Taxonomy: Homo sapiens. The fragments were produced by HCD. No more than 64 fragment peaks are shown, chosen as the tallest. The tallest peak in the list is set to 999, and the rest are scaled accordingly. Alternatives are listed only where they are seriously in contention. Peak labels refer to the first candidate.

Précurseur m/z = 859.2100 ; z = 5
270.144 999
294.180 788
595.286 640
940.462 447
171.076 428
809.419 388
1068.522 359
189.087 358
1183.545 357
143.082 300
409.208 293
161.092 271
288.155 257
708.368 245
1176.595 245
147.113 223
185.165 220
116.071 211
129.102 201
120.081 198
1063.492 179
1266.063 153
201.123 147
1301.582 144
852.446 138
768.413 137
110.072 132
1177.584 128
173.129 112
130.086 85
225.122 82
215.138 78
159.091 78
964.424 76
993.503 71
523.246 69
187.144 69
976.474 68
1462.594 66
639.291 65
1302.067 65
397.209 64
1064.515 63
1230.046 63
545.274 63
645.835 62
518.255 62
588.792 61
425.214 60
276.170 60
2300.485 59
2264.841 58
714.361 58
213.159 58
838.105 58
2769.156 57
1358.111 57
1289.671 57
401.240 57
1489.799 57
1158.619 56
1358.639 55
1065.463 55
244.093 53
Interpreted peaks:
m/z 147.113: y1 +K
m/z 294.180: y2 +F
m/z 409.208: y3 +D
m/z 595.286: y4 +W
m/z 708.368: y5 +I
m/z 809.419: y6 +T
m/z 940.462: y7 +M
m/z 1068.522: y9 +GA
m/z 1183.545: y10 +D
m/z 129.102: y1-H2O
m/z 130.086: y1-NH3
m/z 276.170: y2-H2O
m/z 244.093: internal-DGA
m/z 110.072: immonium H
m/z 120.081: immonium F
m/z 159.091: immonium W
Proposed peptide: HQNSITQVSIYEVDKQDC[+57.0215]RKFC[+57.0215]TTGIDGAMTIWDFK [moderate, 80%]; alternatively QHNSITQVSIYEVDKQDC[+57.0215]RKFC[+57.0215]TTGIDGAMTIWDFK [very low, 10%]
Observed mass: 4291.014 Da